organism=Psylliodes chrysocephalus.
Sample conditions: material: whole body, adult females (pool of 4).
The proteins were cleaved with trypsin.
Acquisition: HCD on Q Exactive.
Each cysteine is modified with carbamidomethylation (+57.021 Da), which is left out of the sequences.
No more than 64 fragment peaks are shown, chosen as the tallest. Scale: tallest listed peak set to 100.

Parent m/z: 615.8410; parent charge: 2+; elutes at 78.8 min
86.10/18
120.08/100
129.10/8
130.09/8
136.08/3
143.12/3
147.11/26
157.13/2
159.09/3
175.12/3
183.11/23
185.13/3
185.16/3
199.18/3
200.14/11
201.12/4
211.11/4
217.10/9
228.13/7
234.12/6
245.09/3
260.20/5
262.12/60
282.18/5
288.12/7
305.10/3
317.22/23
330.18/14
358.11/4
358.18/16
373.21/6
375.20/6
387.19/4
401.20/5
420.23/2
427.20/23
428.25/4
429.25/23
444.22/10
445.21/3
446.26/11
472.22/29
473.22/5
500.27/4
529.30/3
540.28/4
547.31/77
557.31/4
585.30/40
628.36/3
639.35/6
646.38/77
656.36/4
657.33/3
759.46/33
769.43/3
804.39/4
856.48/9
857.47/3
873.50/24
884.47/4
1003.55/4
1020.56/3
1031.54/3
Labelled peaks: y1 +K at 147.11 | y2 +I at 260.20 | y3 +G at 317.22 | y4 +E at 446.26 | y5 +T at 547.31 | y6 +V at 646.38 | y7 +L at 759.46 | y8 +N at 873.50 | y9 +F at 1020.56 | b2 +(-17.03)-QV at 211.11 | b3 +F at 358.18 | b4 +N at 472.22 | b5 +L at 585.30 | y1-H2O at 129.10 | y1-NH3 at 130.09 | y4-H2O at 428.25 | y5-H2O at 529.30 | y6-H2O at 628.36 | y8-NH3 at 856.48 | y9-NH3 at 1003.55 | a2 at 183.11 | a3 at 330.18 | a4 at 444.22 | a5 at 557.31 | int NL-CO at 200.14 | int VT at 201.12 | int NL at 228.13 | int FN-CO at 234.12 | int FN at 262.12 | int TEG at 288.12 | int FNL at 375.20 | int VTEG at 387.19 | int TEGI at 401.20 | imm. L/I at 86.10 | imm. F at 120.08
Proposed sequence: (-17.03)-QVFNLVTEGIK
Certainty: firm, 99%
PTMs: cyclisation to pyroglutamate on the N-terminus; Monoisotopic mass: 1229.6656 Da; Mass error: +1.5 ppm; Intensity explained: 83%; Protein: Fatty acid synthase (PSYICH_LOCUS15116, A0A9P0DBQ1); Organism: Psylliodes chrysocephalus; Stretches of unproven order: Q1-V2